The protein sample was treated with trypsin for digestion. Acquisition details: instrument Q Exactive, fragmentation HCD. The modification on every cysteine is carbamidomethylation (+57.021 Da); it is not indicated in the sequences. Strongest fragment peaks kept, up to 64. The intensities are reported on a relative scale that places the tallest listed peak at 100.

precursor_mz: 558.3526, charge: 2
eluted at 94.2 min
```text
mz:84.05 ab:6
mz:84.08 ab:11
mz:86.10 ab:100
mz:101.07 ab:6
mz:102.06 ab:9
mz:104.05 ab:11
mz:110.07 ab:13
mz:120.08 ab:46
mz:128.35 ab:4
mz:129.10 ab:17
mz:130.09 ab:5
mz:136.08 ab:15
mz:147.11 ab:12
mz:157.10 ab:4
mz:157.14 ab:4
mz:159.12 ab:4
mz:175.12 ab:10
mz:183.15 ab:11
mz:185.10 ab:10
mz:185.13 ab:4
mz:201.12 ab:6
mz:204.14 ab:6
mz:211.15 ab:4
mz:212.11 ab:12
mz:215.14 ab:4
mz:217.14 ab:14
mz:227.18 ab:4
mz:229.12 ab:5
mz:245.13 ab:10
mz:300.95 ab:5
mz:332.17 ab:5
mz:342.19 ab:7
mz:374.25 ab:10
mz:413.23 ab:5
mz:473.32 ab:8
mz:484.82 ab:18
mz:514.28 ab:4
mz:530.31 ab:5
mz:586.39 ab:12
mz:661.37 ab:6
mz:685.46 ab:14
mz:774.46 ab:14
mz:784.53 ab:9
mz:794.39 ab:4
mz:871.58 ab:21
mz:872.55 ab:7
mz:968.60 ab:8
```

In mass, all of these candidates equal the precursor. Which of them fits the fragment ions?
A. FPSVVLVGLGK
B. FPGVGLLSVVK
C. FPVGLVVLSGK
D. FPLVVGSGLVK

Answer: A
b and y ions matched: 9 for A, 4 for B, 4 for C and 4 for D.

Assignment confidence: high
Annotated peaks: 86.10 (imm L/I); 120.08 (imm F); 871.58 (y9); 484.82 (y10²⁺); 129.10 (y1-H2O); 685.46 (y7); 217.14 (a2); 586.39 (y6); 147.11 (y1); 84.08 (imm K-NH3); 374.25 (y4); 185.10 (internal-PS); 245.13 (b2); 784.53 (y8); 473.32 (y5); 968.60 (y10); 204.14 (y2); 332.17 (b3); 130.09 (y1-NH3); 530.31 (b5); 413.23 (b4-H2O); 157.10 (internal-VG)